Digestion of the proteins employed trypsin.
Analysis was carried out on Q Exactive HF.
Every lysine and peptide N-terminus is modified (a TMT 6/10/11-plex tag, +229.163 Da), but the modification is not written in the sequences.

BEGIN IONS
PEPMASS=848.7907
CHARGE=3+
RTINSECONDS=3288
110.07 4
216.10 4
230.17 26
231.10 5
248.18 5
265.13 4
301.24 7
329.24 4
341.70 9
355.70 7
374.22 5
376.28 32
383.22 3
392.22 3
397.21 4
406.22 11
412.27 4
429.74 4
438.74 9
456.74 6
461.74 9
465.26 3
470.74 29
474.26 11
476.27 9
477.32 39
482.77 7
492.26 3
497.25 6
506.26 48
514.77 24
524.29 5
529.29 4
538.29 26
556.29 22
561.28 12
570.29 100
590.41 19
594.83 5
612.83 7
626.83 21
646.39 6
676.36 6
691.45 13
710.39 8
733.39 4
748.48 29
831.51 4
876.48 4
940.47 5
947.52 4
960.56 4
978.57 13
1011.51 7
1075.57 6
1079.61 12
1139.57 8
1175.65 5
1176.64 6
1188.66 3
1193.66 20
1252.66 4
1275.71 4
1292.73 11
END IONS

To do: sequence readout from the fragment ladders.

With a charge of 3+, the precursor at m/z 848.7907 amounts to 2543.350 Da as a neutral molecule.

Starting from water plus a proton (19.018), the y series reads from the C-terminus:
y1 376.28: +357.26 = K(+229.16)
y2 477.32: +101.04 = T
y3 590.41: +113.09 = L/I
y4 691.45: +101.04 = T
y5 748.48: +57.03 = G
y7 978.57: +230.09 = maybe E + T, or M + V; order not shown
y8 1079.61: +101.04 = T
y9 1193.66: +114.05 = N
y10 1292.73: +99.07 = V
From the end of the y ladder to the whole peptide (MH+): 1251.63 = residues left unassigned

b ladder (N-terminus first), start = proton (1.007):
b1 329.24: +328.23 = V with the terminal +229.16
b2 476.27: +147.03 = M(+15.99)
b4 710.39: +234.12 = maybe A + Y, or F + S, or H + P; order not shown
b6 940.47: +230.08 = maybe E + T; order not shown
b7 1011.51: +71.04 = A
b8 1139.57: +128.06 = Q
b9 1252.66: +113.09 = L/I

Result: VM(ox)(234.12 Da)(230.08 Da)AQLVNT(230.09 Da)GTLTK, incomplete where a mass is shown. Each L may be isoleucine.

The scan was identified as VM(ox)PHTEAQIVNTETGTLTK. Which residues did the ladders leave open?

PH accounts for the 234.12 gap (calc. 234.112).
TE accounts for the 230.08 gap (calc. 230.090).
ET accounts for the 230.09 gap (calc. 230.090).
The peptide's calculated mass is 2543.367 Da.

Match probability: 99%
Assigned peaks: 570.29: b(8)^2+; 506.26: b(7)^2+; 477.32: y(2); 376.28: y(1); 748.48: y(5); 470.74: b(6)^2+; 230.17: tag ion; 626.83: b(9)^2+; 1193.66: y(9); 590.41: y(3); 978.57: y(7); 691.45: y(4); 561.28: b(8)-H2O^2+; 1079.61: y(8); 406.22: b(5)^2+; 1292.73: y(10); 476.27: b(2); 461.74: b(6)-H2O^2+; 710.39: b(4); 1139.57: b(8); 1011.51: b(7); 355.70: b(4)^2+; 301.24: a(1); 497.25: b(7)-H2O^2+; 676.36: b(10)^2+; 1075.57: b(8)-CH4SO; 646.39: b(4)-CH4SO; 1176.64: y(9)-NH3; 231.10: TE internal; 940.47: b(6); 1175.65: y(9)-H2O; 110.07: H immonium; 831.51: y(6)-H2O; 412.27: b(2)-CH4SO; 216.10: NT internal; 733.39: b(11)^2+; 960.56: y(7)-H2O; 397.21: b(5)-H2O^2+; 329.24: b(1); 947.52: b(7)-CH4SO; 1252.66: b(9); 1275.71: y(10)-NH3; 876.48: b(6)-CH4SO; 1188.66: b(9)-CH4SO